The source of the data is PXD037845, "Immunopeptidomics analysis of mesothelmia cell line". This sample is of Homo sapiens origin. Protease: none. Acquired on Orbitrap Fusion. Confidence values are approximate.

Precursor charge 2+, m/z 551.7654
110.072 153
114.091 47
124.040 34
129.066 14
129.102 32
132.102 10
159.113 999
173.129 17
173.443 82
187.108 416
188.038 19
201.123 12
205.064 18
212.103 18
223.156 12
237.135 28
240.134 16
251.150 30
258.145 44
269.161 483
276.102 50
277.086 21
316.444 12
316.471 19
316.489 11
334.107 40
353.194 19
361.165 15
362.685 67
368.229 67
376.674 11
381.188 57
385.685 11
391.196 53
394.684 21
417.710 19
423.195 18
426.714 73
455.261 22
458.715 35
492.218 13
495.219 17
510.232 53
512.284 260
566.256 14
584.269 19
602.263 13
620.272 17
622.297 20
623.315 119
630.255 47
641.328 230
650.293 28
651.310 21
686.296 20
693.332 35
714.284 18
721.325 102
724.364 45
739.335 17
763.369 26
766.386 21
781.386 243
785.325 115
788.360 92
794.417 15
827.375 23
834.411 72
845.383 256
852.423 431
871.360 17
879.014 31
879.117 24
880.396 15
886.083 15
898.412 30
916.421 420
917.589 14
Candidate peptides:
- SVAGM(+15.99)EGSVHL 99%
Modified residues: oxidation on M5; Formula: C45H75N13O17S; Theoretical neutral mass: 1101.5125 Da; Matched intensity: 82%; Backbone bonds with an ion: 9 of 10; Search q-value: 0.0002; Protein: Nuclear receptor subfamily 2 group C member 1 (NR2C1, P13056); Protein positions: 342-352
Peak labels: 110.072 (Imm-H) | 114.091 (y1-H2O) | 129.066 (int. AG) | 132.102 (y1) | 159.113 (a2) | 187.108 (b2) | 205.064 (int. GM(+15.99)) | 237.135 (int. VH) | 240.134 (b3-H2O) | 251.150 (y2-H2O) | 258.145 (b3) | 269.161 (y2) | 276.102 (int. AGM(+15.99)) | 277.086 (int. M(+15.99)E) | 334.107 (int. GM(+15.99)E) | 362.685 (y7-CH4SO^2) | 368.229 (y3) | 381.188 (int. GSVH) | 391.196 (y8-CH4SO^2) | 394.684 (y7^2) | 423.195 (y8^2) | 426.714 (y9-CH4SO^2) | 455.261 (y4) | 458.715 (y9^2) | 512.284 (y5) | 584.269 (b7-CH4SO) | 623.315 (y6-H2O) | 630.255 (b7-H2O) | 641.328 (y6) | 724.364 (y7-CH4SO) | 781.386 (y8-CH4SO) | 788.360 (y7) | 827.375 (y8-H2O) | 845.383 (y8) | 852.423 (y9-CH4SO) | 898.412 (y9-H2O) | 916.421 (y9)